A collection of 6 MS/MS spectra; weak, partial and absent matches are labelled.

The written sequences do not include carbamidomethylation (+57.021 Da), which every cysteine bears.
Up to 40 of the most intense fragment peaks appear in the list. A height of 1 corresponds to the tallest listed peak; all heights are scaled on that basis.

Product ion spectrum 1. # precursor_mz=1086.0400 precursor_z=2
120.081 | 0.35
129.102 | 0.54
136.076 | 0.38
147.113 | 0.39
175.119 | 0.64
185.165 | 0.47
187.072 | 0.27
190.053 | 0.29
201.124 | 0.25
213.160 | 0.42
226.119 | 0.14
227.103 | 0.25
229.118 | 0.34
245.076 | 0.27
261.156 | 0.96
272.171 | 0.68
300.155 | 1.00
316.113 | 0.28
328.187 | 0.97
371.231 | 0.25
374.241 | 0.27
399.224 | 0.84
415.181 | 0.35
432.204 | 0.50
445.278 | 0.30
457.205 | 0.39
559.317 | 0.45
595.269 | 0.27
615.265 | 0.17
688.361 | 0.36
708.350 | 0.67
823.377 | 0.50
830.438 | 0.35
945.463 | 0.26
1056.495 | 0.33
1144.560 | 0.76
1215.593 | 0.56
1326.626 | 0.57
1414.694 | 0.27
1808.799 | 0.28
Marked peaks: internal-LDA (300.155), b3 (328.187), y2 (261.156), b4 (399.224), y11 (1144.560), y13-NH3 (1326.626), y12 (1215.593), y1-H2O (129.102), a2 (185.165), y5 (559.317), b2 (213.160), y1 (147.113), y6 (688.361), y8 (830.438), internal-DALD (415.181), internal-LD (229.118), y10-NH3 (1056.495), y4 (445.278), internal-DEA (316.113), internal-DA (187.072), y14 (1414.694), internal-DE (245.076), y3 (374.241), y9 (945.463), internal-LD-CO (201.124), a4 (371.231)
Rank 1: VLDALDEAQAAQDAAENAINK at M+1
Probability: 0.99
Could also be: none close
Chemical formula: C90H148N26O36 | Calculated monoisotopic mass: 2169.0550 Da | Cleavages seen: 14 of 20

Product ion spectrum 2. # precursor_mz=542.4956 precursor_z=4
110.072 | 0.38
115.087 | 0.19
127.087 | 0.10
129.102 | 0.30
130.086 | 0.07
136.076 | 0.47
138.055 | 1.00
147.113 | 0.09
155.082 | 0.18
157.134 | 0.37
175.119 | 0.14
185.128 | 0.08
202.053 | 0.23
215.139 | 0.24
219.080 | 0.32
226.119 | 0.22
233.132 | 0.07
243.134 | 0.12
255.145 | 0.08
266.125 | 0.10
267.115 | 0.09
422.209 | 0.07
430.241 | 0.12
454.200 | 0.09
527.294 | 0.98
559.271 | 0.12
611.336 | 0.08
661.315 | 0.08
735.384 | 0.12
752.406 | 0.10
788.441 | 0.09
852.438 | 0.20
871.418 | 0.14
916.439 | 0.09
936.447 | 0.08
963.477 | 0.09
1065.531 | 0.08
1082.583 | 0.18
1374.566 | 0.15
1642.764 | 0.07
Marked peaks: immonium Y (136.076), immonium H (110.072), b2 (219.080), y1-H2O (129.102), b2-CH4SO (155.082), y1 (147.113), y7 (916.439), y1-NH3 (130.086)
Rank 1: AM[+15.9949]IESSYSTHQPLM[+31.9898]HMQK
Probability: 0.25
Could also be: AM[+15.9949]IESSYSTHQPLMHM[+31.9898]QK (0.15)
Positional isomers that this scan does not fully resolve.

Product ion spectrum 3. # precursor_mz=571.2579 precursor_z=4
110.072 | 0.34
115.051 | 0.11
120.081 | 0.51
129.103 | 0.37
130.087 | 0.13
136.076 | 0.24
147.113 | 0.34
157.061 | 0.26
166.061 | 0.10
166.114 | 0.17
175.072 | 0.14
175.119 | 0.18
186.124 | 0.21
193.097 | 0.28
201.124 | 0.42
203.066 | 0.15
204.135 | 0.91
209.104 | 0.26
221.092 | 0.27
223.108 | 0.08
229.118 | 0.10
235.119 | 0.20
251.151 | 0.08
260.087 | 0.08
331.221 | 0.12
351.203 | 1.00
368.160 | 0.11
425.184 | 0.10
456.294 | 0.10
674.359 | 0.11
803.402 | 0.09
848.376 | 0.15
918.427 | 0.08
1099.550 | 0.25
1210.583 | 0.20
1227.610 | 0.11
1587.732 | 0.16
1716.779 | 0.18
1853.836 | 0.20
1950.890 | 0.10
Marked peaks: immonium H (110.072), y9 (1099.550), y16 (1853.836), y10-NH3 (1210.583), y15 (1716.779), y1 (175.119), y2++ (166.114), y14 (1587.732), b2 (203.066), a2 (175.072), y2 (331.221), y10 (1227.610), y5 (674.359), y17 (1950.890), b3 (260.087)
Rank 1: SN[+0.9840]GAPHETGSDQPNVDEVDRR at M+1
Probability: 0.90
Could also be: none close
Chemical formula: C90H141N31O39 | Calculated monoisotopic mass: 2280.0003 Da | Cleavages seen: 11 of 20 | Protein's organism: Spodoptera frugiperda

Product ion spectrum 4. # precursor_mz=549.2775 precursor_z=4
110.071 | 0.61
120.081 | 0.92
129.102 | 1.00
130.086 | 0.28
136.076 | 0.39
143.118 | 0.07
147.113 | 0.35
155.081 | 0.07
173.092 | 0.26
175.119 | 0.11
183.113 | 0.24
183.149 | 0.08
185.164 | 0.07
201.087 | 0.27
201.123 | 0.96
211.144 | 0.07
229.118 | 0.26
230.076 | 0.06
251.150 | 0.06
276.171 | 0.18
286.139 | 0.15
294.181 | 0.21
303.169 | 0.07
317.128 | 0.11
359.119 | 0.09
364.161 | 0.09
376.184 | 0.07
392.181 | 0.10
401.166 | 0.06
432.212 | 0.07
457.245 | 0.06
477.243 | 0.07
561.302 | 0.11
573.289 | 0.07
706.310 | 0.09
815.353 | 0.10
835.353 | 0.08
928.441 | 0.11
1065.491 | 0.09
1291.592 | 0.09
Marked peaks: y1-H2O (129.102), a2 (201.123), immonium F (120.081), immonium H (110.071), immonium Y (136.076), y1 (147.113), y1-NH3 (130.086), b2 (229.118), y2 (294.181), y2-H2O (276.171), internal-DLG (286.139), y7 (928.441), y6 (815.353), y10 (1291.592), internal-PEHLND (706.310), internal-PEH (364.161), y8 (1065.491), internal-NDE (359.119), internal-LP-CO (183.149), internal-LP (211.144), internal-LPEH (477.243), internal-HL (251.150), internal-ND (230.076), internal-DLGD (401.166), y3 (457.245)
Rank 1: LDLGDFKLPEHLNDEYFK at M+1
Probability: 0.90
Could also be: none close
Chemical formula: C102H149N23O31 | Calculated monoisotopic mass: 2192.0790 Da | Cleavages seen: 8 of 17 | Protein's organism: Spodoptera frugiperda

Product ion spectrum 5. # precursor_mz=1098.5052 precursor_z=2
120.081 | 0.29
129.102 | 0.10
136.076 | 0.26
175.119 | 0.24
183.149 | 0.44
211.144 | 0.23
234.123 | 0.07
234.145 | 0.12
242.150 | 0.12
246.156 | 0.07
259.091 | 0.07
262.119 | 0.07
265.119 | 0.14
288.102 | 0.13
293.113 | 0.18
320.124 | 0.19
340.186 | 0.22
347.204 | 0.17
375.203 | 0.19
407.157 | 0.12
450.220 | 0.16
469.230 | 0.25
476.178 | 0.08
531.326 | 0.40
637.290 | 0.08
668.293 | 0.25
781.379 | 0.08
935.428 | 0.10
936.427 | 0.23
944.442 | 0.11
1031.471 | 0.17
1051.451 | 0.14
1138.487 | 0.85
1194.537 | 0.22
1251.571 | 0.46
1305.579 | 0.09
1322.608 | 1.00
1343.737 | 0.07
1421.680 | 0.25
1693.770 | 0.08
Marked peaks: y11 (1322.608), immonium Y (136.076), internal-EPIE (469.230), y6 (668.293), internal-EPI (340.186), y10 (1194.537), b2 (293.113), y9 (1031.471), y4 (450.220), a2 (265.119), y2 (234.145), y8 (944.442), y1-H2O (129.102), y11-NH3 (1305.579), y7 (781.379), y14 (1693.770)
Rank 1: YEPIEELQYSYISMSESK
Probability: 0.99
Could also be: none close
Chemical formula: C98H146N20O35S | Calculated monoisotopic mass: 2194.9980 Da | Cleavages seen: 10 of 17

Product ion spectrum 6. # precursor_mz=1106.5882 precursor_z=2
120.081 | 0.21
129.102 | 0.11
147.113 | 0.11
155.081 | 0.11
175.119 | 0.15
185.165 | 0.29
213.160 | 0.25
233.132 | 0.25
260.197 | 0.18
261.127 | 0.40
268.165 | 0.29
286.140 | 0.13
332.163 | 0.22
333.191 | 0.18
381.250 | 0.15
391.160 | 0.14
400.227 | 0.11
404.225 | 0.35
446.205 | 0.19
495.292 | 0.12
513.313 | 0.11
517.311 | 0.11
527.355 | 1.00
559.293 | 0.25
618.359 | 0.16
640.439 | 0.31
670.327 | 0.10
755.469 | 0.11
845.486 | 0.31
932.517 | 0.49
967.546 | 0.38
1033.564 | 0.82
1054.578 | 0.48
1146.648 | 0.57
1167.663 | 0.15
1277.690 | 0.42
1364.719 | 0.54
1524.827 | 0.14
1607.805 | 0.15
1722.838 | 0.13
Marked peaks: y5 (527.355), y10 (1054.578), b12-CH4SO (1277.690), b2 (261.127), y9 (967.546), y6 (640.439), b3-CH4SO (268.165), a2 (233.132), b5 (559.293), b3 (332.163), b4 (446.205), y2 (260.197), internal-LPGI (381.250), y11 (1167.663), y14 (1524.827), b5-CH4SO (495.292), y1-H2O (129.102), y1 (147.113), internal-PG (155.081), y7 (755.469), b6-NH3 (670.327)
Rank 1: M[+15.9949]LANLQTQQISPDDLPGILK at M+1
Probability: 0.99
Could also be: none close
Chemical formula: C96H163N25O32S | Calculated monoisotopic mass: 2210.1617 Da | Cleavages seen: 13 of 19

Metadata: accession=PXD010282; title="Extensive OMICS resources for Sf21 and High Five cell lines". Species in the dataset: Spodoptera frugiperda and Trichoplusia ni. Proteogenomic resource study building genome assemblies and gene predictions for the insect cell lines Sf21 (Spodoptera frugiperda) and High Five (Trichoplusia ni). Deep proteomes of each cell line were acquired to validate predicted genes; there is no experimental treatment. For digestion, trypsin was used. Peaks come from MaxQuant's processed lists, in which most multiply charged fragments are given as 1+.